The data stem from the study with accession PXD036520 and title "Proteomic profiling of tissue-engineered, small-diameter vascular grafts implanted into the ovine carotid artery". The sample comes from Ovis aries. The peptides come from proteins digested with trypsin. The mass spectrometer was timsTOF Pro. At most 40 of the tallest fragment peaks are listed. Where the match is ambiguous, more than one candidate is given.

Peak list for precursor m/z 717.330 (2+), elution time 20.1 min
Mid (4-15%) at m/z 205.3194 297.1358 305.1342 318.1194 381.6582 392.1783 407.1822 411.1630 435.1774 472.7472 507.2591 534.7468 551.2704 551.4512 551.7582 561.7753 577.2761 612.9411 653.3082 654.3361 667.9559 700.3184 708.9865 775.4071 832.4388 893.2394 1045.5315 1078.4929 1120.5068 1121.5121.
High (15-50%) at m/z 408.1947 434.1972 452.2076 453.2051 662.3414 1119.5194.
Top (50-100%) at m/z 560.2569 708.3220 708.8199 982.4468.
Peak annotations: y3 +C[Carbamidomethyl]TK at 408.1947 | y4 +V at 507.2591 | y5 +F at 654.3361 | y8 +PAC[Carbamidomethyl] at 982.4468 | y9 +H at 1119.5194 | y9 2+ at 560.2569 | y10 2+ +W at 653.3082 | b3 +QWH at 452.2076 | y9-NH3 2+ at 551.7582 | b2-H2O at 297.1358 | b3-H2O at 434.1972 | b3-NH3 at 435.1774 | b6-H2O 2+ at 381.6582 | p-H2O 2+ at 708.3220 | p-NH3 2+ at 708.8199
Matches:
1. QWHPAC[Carbamidomethyl]FVC[Carbamidomethyl]TK (confidence 99%)
Chemical formula: C64H92N18O16S2; Bond coverage: 6 of 10; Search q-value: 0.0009; Observed mass: 1432.645 Da